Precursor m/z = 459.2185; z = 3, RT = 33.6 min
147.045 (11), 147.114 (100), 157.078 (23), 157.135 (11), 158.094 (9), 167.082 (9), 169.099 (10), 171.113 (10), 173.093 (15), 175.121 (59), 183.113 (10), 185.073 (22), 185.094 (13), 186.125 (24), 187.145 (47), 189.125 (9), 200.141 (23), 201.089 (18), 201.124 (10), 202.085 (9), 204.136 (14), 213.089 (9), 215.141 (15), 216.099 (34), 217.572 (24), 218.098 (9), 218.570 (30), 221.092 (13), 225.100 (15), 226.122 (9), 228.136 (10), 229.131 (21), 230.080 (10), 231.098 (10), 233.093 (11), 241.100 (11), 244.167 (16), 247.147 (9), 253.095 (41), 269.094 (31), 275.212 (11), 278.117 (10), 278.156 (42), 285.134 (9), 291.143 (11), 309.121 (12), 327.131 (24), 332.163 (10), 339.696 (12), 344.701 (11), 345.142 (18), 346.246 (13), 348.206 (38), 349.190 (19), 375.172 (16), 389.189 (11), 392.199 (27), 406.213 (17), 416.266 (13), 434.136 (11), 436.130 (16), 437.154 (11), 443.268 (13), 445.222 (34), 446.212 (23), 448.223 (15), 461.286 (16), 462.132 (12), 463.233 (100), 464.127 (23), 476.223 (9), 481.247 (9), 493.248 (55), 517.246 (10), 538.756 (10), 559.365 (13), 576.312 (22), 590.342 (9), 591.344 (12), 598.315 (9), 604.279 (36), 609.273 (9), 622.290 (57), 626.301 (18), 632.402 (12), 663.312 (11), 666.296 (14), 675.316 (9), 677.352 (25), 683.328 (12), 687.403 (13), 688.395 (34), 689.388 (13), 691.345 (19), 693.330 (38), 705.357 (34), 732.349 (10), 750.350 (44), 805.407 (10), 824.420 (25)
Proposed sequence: [Carbamidomethyl]-KYNYGAETNMK - moderate, 70%; alternatively K[Carbamidomethyl]YNYGAETNMK - very weak, 20%
Positional isomers that this scan does not fully resolve.
From protein: Egg-specific protein (693022, Q17219) | Protein positions: 465-475 | Protein's organism: Bombyx mori | Observed mass: 1374.634 Da
Marked peaks (best match):
147.11,y(1)
186.13,b(1)
278.16,y(2)
327.13,int(ETN-18)
332.16,b(2)-17
345.14,int(ETN)
349.19,b(2)
375.17,y(3)-17
392.20,y(3)
445.22,b(3)-18
463.23,b(3)
476.22,y(4)-17
493.25,y(4)
604.28,y(5)-18
609.27,b(4)-17
622.29,y(5)
626.30,b(4)
666.30,b(5)-17
675.32,y(6)-18
693.33,y(6)
750.35,y(7)

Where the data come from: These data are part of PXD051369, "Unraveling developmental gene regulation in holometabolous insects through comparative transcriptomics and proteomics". The sample was taken from Bombyx mori. Cryo-milled whole animals lysed in LDS/DTT, short NuPAGE gel run, in-gel trypsin digestion, C18 StageTips; 50 cm C18 nanoLC, Orbitrap Exploris 480, positive mode, top-20 DDA; MaxQuant LFQ. Conditions of this sample: material: whole animal; time: egg, freshly laid (white); stage: egg. The proteins had been digested by trypsin. Instrument and fragmentation method: Orbitrap Exploris 480, HCD.